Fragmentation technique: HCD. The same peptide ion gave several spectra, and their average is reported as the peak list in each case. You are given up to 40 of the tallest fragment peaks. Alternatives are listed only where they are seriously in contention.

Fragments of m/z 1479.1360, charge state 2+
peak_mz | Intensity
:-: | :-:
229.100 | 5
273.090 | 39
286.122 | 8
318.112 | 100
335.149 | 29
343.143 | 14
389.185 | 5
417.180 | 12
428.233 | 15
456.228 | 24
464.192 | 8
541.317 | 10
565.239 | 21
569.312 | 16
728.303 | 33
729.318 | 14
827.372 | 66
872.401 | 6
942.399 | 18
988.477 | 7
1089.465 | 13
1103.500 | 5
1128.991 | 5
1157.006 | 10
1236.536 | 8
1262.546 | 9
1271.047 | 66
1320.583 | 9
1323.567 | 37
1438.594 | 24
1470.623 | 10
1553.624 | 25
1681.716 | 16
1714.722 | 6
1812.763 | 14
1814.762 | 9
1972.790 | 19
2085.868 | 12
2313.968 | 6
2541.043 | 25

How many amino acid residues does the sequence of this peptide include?
It has 25 residues.

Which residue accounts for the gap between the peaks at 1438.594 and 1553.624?
Gap of 115.030 observed, consistent with residue mass 115.027 for aspartate (D).

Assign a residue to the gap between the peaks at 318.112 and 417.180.
Observed 99.068, residue mass 99.068, matched to valine (V).

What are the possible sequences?
DAMVPMGGLLC[+57.0215]MKDDSFFDVYTEC[+57.0215]R
Confidence: 99%
Competing matches: nothing close

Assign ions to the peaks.
335.15 y2 | 464.19 y3 | 565.24 y4 | 728.30 y5 | 827.37 y6 | 942.40 y7 | 1089.47 y8 | 1236.54 y9 | 1323.57 y10 | 1438.59 y11 | 1553.62 y12 | 1681.72 y13 | 1812.76 y14 | 1972.79 y15 | 2085.87 y16 | 1157.01 y19++ | 1271.05 y21++ | 1320.58 y22++ | 318.11 b3 | 417.18 b4 | 872.40 b9 | 1262.55 y21-NH3++ | 389.19 a4 | 1470.62 parent-NH3++ | 229.10 int PM | 286.12 int PMG | 343.14 int PMGG | 456.23 int PMGGL | 569.31 int PMGGLL | 729.32 y5 M+1

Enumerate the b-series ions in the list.
b3, b4 and b9.

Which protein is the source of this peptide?
Tryptophanase (tnaA, P0A853), residues 271 to 295.

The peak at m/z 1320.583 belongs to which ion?
m/z 1320.583 is assigned as y22++, that is, the last 22 residues (VPMGGLLCMKDDSFFDVYTECR), charge 2+.